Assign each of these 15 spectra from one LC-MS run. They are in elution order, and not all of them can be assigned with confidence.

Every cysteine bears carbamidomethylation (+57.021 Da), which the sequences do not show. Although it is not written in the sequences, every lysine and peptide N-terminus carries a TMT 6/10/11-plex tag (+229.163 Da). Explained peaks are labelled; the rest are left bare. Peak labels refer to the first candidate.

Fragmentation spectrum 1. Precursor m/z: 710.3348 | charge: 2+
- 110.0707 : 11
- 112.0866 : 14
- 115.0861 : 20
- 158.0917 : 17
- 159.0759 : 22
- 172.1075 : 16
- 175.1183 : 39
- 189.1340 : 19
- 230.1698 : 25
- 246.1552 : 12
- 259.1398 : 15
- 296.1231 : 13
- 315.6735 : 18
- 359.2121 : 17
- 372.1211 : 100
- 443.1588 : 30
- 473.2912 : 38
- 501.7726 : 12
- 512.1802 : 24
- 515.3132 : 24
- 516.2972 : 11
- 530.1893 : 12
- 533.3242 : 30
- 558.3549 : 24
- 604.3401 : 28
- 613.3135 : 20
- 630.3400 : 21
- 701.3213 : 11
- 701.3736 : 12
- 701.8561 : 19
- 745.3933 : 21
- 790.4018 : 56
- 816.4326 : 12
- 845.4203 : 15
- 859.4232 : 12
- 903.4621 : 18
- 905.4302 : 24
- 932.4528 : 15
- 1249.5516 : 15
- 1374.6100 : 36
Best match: unassigned
Observed mass: 1418.655 Da

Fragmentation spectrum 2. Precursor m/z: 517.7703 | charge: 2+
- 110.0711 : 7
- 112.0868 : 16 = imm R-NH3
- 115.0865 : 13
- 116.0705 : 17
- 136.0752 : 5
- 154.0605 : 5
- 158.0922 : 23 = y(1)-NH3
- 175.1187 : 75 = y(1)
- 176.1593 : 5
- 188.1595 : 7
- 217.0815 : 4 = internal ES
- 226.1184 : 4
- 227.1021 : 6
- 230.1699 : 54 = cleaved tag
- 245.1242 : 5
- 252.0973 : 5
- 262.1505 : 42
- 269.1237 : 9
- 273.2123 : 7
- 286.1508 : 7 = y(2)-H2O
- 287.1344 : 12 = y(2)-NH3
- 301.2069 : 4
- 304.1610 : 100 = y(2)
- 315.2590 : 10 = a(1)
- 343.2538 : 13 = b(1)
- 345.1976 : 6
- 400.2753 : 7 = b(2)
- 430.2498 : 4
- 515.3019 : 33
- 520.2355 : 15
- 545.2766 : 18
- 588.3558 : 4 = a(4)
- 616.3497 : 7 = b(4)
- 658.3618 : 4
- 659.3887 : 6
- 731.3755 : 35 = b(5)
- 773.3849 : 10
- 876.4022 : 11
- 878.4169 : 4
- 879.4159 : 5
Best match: LGESDER, probability 80%
Observed mass: 1033.526 Da

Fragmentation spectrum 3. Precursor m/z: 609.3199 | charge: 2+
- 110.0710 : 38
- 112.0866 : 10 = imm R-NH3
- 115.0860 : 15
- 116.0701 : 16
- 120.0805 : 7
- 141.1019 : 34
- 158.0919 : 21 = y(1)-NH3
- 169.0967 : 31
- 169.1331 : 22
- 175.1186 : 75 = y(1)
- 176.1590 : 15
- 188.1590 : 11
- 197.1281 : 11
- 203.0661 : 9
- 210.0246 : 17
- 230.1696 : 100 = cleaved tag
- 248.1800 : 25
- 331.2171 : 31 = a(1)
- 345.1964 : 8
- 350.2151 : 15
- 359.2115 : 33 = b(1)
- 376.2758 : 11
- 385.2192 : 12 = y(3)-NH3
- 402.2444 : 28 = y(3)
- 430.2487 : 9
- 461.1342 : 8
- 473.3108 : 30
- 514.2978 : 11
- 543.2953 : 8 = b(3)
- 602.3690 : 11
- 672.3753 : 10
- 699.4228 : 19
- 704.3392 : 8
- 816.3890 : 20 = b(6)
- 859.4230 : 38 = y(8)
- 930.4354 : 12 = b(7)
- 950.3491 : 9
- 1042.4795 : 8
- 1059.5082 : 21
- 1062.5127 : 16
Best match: EPSTGDNIR, probability 65%
Observed mass: 1216.625 Da

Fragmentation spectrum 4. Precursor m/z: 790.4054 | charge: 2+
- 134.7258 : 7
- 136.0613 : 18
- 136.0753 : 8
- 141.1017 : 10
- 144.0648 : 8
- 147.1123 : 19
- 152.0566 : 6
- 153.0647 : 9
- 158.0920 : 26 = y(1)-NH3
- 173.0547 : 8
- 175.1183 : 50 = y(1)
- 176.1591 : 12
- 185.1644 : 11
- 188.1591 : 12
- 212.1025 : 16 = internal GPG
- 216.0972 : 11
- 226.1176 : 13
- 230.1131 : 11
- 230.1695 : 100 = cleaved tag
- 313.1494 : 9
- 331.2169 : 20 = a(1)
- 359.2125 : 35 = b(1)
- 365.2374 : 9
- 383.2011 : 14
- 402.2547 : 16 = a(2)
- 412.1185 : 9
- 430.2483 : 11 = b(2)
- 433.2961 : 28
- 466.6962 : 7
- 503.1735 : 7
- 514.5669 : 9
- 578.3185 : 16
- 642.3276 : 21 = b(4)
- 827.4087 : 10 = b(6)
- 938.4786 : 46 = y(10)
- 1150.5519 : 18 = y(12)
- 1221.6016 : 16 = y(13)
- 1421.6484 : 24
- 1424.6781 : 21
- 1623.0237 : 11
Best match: EAPDGQGPGPQAAR, probability 85%
Monoisotopic mass: 1578.7953 Da; Error: +0.6 ppm; Species: Homo sapiens; Observed mass: 1578.796 Da

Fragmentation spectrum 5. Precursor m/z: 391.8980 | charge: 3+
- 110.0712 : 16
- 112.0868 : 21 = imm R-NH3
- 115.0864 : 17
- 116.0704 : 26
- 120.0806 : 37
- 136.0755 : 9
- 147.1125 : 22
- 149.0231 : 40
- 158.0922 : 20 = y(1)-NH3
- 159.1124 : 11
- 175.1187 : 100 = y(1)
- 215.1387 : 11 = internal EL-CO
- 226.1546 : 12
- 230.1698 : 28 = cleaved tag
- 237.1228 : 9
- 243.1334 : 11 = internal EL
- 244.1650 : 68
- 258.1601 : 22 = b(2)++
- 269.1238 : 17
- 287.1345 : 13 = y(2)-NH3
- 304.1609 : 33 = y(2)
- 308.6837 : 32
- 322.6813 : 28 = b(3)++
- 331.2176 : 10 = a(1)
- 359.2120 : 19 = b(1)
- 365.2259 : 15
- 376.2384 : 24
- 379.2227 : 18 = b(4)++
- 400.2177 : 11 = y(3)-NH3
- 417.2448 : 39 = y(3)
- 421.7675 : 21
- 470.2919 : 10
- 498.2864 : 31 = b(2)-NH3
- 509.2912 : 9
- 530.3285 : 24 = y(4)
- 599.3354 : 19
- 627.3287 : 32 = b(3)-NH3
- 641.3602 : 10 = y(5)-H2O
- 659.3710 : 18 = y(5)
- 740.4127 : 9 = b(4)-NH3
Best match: ERELIER, probability 95%
Monoisotopic mass: 1172.6716 Da; Error: +0.5 ppm; Species: Homo sapiens; Observed mass: 1172.672 Da

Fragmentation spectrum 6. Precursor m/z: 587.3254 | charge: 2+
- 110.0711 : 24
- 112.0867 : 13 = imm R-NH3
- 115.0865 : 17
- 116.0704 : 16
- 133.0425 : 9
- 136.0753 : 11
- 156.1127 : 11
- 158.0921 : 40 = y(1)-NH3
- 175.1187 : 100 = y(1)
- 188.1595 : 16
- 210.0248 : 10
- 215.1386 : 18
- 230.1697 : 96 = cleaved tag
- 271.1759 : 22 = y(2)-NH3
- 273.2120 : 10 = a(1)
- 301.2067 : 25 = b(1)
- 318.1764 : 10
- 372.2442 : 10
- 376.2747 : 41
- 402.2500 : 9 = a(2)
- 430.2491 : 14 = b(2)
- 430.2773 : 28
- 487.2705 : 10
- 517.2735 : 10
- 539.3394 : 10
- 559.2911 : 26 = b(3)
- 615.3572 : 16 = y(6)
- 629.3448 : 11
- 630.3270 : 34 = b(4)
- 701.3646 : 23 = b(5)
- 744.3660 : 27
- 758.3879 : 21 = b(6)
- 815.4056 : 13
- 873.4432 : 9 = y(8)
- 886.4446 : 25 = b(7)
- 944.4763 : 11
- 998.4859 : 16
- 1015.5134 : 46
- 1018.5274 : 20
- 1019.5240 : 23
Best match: AEEAAGQLR, probability 95%
Monoisotopic mass: 1172.6352 Da; Error: +0.9 ppm; Species: Homo sapiens; Observed mass: 1172.636 Da

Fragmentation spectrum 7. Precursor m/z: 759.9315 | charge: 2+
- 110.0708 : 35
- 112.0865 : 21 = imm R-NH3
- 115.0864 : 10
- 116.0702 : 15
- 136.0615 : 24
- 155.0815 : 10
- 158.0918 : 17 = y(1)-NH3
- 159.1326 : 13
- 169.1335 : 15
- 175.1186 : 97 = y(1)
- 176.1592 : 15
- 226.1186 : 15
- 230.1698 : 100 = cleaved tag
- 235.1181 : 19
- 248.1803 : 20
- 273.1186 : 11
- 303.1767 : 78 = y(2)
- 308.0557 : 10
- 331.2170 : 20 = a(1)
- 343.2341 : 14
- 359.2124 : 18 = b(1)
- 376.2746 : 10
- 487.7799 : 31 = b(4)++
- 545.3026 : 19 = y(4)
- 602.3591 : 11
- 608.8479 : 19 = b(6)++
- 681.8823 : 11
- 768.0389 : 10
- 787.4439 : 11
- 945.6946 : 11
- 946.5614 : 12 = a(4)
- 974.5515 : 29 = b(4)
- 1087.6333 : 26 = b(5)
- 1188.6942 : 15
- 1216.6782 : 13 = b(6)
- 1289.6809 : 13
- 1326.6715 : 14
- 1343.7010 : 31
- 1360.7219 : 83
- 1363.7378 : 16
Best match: EKEELEQR, probability 65%
Observed mass: 1517.848 Da

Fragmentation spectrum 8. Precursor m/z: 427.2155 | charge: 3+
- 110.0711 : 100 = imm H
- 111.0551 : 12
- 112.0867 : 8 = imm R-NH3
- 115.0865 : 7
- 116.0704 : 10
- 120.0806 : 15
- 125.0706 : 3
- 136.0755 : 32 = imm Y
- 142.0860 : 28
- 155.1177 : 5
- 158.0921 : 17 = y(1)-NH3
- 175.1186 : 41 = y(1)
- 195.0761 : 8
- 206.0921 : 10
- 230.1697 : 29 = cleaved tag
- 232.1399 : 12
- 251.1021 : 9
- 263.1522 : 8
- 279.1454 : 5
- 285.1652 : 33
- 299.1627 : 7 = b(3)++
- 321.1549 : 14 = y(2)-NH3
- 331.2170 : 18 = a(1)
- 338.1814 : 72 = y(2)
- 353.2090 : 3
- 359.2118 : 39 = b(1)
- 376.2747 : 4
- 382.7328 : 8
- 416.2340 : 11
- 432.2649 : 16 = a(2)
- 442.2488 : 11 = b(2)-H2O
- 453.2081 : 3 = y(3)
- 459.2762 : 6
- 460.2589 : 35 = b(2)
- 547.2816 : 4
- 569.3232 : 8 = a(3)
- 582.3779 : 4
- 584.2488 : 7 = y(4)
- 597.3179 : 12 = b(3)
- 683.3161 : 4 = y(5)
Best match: ETHVMDYR, probability 95%
Monoisotopic mass: 1278.6230 Da; Error: +1.3 ppm; Species: Homo sapiens; Observed mass: 1278.625 Da

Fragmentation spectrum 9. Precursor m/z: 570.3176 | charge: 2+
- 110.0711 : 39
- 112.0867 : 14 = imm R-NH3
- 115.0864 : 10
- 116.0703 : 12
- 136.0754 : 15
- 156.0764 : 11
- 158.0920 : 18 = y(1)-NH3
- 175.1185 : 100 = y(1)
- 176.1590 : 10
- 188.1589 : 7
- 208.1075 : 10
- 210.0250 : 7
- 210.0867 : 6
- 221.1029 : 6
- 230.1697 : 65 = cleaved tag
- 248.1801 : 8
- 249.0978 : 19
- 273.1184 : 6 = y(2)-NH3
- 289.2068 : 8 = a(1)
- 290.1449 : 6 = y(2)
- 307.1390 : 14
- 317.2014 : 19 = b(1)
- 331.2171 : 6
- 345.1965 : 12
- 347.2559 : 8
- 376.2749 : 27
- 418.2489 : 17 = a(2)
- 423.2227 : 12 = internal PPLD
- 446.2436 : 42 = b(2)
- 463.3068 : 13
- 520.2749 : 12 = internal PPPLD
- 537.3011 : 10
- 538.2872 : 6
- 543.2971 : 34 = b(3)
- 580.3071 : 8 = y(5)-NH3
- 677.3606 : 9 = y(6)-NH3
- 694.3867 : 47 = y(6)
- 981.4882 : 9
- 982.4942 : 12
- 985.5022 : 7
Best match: SEPPPLDR, probability 80%
Observed mass: 1138.621 Da

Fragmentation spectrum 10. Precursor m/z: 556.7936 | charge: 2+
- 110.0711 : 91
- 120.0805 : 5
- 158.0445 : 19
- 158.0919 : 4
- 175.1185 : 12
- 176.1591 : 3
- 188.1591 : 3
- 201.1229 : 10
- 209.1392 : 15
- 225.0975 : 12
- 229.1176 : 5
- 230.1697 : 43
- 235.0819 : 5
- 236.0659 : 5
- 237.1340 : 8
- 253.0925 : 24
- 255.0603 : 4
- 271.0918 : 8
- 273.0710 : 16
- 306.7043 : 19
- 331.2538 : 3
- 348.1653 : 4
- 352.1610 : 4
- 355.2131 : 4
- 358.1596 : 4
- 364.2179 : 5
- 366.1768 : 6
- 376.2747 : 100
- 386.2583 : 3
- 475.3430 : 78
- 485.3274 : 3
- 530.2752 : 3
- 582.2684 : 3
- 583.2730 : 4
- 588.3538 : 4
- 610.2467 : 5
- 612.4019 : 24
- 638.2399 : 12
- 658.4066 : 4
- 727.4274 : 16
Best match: none found
Observed mass: 1111.573 Da

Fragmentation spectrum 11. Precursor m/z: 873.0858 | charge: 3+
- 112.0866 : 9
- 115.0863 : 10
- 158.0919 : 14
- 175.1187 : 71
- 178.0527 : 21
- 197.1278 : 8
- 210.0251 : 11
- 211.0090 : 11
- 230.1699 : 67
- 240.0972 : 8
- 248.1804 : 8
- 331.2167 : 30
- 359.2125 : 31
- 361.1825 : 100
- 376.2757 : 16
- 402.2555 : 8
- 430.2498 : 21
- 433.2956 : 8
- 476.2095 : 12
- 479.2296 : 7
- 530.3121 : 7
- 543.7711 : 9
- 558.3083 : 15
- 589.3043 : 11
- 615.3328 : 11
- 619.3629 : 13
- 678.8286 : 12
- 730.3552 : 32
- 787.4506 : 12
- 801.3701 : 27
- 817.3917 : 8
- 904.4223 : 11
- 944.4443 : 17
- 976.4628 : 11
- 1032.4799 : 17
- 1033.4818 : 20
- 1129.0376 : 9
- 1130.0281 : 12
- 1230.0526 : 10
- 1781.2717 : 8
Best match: unassigned
Observed mass: 2616.236 Da

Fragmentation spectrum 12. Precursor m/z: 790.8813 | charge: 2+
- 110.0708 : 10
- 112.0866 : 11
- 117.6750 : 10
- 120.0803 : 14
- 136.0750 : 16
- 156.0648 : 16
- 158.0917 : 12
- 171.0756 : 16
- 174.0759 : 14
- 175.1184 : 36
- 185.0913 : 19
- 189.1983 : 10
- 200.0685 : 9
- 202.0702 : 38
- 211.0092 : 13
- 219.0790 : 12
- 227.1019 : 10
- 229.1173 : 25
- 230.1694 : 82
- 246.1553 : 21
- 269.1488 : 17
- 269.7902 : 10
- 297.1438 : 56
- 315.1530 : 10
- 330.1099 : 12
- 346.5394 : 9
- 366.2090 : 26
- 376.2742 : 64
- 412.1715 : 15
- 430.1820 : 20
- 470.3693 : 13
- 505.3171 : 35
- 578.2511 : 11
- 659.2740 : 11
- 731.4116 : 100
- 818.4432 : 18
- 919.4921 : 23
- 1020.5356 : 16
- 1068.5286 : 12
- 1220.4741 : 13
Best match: none found
Observed mass: 1579.748 Da

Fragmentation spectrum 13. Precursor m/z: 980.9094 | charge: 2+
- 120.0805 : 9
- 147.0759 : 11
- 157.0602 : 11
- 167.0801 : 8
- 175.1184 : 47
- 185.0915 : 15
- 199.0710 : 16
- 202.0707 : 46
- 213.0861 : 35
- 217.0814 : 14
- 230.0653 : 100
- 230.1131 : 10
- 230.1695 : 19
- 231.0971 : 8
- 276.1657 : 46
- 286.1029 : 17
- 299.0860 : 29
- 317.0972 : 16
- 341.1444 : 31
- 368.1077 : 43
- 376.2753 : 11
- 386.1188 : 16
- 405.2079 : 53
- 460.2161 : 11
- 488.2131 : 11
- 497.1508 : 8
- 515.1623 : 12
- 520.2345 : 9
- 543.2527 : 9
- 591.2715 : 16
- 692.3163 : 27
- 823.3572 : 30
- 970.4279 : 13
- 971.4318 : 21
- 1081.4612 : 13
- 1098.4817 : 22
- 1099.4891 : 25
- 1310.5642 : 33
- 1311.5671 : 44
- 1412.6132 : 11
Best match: no reliable match
Observed mass: 1959.804 Da

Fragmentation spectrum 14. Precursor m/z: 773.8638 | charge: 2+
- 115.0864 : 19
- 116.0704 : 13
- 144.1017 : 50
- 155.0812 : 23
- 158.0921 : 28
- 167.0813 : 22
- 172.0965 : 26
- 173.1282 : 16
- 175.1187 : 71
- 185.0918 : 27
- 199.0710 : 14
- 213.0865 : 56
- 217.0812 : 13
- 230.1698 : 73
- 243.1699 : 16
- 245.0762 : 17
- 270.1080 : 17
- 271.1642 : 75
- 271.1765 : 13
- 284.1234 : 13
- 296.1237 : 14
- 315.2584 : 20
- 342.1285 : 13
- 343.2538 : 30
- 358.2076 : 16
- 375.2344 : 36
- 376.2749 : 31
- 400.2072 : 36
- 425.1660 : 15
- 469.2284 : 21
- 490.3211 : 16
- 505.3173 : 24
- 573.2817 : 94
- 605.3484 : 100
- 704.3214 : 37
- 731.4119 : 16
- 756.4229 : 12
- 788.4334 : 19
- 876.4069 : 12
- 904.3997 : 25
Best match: not identified
Observed mass: 1545.713 Da

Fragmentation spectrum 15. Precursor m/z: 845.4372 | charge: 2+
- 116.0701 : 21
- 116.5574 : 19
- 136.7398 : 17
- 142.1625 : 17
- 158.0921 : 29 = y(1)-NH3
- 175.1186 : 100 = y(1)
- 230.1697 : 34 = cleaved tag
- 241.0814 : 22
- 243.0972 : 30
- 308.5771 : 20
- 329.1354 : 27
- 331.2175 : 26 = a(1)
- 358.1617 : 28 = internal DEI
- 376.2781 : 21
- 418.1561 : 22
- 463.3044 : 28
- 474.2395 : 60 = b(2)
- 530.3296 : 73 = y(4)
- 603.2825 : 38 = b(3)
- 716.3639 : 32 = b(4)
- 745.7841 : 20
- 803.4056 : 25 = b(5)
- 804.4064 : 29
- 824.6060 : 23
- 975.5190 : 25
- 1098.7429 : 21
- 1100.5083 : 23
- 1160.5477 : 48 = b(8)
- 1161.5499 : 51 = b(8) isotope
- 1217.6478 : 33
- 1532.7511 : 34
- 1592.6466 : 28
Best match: EDEISLEDLIER, probability 70%
Observed mass: 1688.860 Da

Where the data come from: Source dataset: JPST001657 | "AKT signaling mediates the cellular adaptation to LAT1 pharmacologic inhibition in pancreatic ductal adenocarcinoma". The sample under study is from Homo sapiens. Experimental condition: strain: MIA PaCa-2; material: cells. The digestion used trypsin. Instrument for these spectra: Q Exactive.